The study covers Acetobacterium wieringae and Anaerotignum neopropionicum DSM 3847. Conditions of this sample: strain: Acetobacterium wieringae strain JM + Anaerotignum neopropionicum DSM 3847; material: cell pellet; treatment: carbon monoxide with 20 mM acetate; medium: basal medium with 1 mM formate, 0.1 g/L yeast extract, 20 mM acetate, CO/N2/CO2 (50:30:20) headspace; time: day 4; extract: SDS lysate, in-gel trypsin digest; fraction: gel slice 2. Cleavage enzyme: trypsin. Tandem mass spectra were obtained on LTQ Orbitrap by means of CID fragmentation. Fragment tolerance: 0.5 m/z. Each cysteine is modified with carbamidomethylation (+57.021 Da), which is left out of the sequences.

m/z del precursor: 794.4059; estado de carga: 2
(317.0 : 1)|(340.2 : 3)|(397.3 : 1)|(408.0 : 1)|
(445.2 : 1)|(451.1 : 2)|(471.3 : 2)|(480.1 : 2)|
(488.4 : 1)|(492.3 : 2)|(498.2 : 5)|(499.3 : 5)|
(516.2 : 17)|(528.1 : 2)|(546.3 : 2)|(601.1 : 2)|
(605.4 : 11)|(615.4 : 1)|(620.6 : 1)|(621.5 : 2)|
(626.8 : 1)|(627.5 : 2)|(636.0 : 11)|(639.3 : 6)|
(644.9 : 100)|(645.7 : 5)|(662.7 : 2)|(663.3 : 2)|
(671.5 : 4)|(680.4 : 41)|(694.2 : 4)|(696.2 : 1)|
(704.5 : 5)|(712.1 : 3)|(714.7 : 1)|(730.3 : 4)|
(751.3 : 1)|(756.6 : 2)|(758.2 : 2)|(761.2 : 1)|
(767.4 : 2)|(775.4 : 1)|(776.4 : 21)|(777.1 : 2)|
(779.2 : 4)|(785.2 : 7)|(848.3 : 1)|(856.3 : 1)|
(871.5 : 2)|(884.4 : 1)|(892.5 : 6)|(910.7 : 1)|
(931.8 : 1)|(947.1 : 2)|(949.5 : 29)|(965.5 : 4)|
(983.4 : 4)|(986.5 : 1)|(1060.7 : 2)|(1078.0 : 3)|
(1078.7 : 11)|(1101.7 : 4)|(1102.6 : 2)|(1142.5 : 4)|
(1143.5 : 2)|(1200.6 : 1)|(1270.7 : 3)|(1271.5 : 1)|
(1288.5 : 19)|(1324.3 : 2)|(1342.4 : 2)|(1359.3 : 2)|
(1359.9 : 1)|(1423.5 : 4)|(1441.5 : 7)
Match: EVAPLEGTSVCQAVK (99%)
Molecular formula: C67H114N18O24S | Backbone bonds with an ion: 7 of 14 | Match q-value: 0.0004 | Protein's organism: Anaerotignum neopropionicum
Identified fragments: y5 at 605.4 | y12-H2O++ at 636.0 | b6 at 639.3 | y12++ at 644.9 | y13++ at 680.4 | y6 at 704.5 | y8 at 892.5 | y9 at 949.5 | b10-H2O at 965.5 | b10 at 983.4 | y10 at 1078.7 | y12-H2O at 1270.7 | y12 at 1288.5